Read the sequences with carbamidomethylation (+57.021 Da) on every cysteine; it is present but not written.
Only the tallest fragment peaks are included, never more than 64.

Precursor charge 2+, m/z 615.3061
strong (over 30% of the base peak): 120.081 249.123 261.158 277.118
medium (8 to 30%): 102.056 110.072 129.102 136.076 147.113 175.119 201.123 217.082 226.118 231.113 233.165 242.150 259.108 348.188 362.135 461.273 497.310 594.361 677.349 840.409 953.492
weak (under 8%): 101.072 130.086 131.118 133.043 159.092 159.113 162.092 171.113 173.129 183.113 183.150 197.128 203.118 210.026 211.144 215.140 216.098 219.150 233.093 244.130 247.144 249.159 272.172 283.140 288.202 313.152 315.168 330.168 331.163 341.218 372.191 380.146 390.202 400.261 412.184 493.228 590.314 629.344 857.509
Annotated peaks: 147.113 = y1; 261.158 = y2; 348.188 = y3; 461.273 = y4; 590.314 = y5; 677.349 = y6; 840.409 = y7; 953.492 = y8; 277.118 = b2; 390.202 = b3; 129.102 = y1-H2O; 130.086 = y1-NH3; 244.130 = y2-NH3; 331.163 = y3-NH3; 330.168 = y6-H2O(2+); 259.108 = b2-H2O; 372.191 = b3-H2O; 102.056 = a1; 249.123 = a2; 173.129 = LS-CO internal; 183.113 = LS-H2O internal; 201.123 = LS internal; 217.082 = SE internal; 315.168 = LSN internal; 362.135 = YSE-H2O internal; 380.146 = YSE internal; 493.228 = LYSE internal; 120.081 = F immonium; 136.076 = Y immonium
Peptide matches:
  [Acetyl]-SFLYSELSNK (prob. 99%)
Elemental formula: C56H84N12O19 | Precursor mass error: +0.1 ppm | Neutral mass: 1228.598 Da | Residues whose order the peaks leave open: S1-F2

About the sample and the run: This sample is of Homo sapiens origin. Recorded for this sample: material: ejaculated spermatozoa. The protein sample was treated with trypsin for digestion. The method of fragmentation was HCD.